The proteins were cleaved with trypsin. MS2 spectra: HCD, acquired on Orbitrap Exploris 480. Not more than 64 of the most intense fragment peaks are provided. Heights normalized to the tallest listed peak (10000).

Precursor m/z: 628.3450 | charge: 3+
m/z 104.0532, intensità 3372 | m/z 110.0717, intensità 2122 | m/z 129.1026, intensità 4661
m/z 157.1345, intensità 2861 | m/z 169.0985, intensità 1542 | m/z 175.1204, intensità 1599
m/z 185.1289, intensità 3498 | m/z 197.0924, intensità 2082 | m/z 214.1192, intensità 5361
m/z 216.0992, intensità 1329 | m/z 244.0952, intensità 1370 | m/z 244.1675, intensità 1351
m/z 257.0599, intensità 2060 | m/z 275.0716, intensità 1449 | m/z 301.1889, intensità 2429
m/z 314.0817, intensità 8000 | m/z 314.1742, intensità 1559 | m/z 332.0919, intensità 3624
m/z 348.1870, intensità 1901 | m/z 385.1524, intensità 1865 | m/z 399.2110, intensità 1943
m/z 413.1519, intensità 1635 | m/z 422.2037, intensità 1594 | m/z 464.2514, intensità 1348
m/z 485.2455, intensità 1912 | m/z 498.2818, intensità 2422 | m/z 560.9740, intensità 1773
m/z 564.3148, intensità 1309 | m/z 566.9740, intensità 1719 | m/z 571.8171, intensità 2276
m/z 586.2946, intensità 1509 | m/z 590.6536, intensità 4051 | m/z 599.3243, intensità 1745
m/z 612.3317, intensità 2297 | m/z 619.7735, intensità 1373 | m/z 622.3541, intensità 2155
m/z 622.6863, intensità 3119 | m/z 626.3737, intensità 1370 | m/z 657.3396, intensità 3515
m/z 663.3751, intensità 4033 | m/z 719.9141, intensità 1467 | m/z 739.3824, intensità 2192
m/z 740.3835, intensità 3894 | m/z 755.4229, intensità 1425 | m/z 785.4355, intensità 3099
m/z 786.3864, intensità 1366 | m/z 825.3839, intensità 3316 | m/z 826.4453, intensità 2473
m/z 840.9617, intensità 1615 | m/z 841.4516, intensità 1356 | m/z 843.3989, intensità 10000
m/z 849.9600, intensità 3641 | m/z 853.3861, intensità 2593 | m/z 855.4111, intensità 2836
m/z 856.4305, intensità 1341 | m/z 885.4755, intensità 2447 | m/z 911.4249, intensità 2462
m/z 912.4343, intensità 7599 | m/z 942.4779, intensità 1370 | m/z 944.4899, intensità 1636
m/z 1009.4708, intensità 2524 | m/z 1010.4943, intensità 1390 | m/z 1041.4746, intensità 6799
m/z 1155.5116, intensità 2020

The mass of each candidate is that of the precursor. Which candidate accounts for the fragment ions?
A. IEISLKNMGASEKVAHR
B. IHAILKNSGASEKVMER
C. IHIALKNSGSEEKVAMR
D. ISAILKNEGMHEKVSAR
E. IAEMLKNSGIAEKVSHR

Option E: IAEMLKNSGIAEKVSHR.

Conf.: 99%
Fragment assignments:
- y1, 175.1204
- y3, 399.2110
- y4, 498.2818
- y5, 626.3737
- y6, 755.4229
- y7, 826.4453
- y11^2, 599.3243
- y12^2, 663.3751
- y13^2, 719.9141
- y14^2, 785.4355
- y15^2, 849.9600
- y15^3, 566.9740
- y16^2, 885.4755
- y16^3, 590.6536
- b2, 185.1289
- b3, 314.1742
- b9, 944.4899
- y15-18^2, 840.9617
- y15-17^2, 841.4516
- a2, 157.1345
- precursor-18^3, 622.3541
- imm M, 104.0532
- imm H, 110.0717
- precursor-18^3 iso1, 622.6863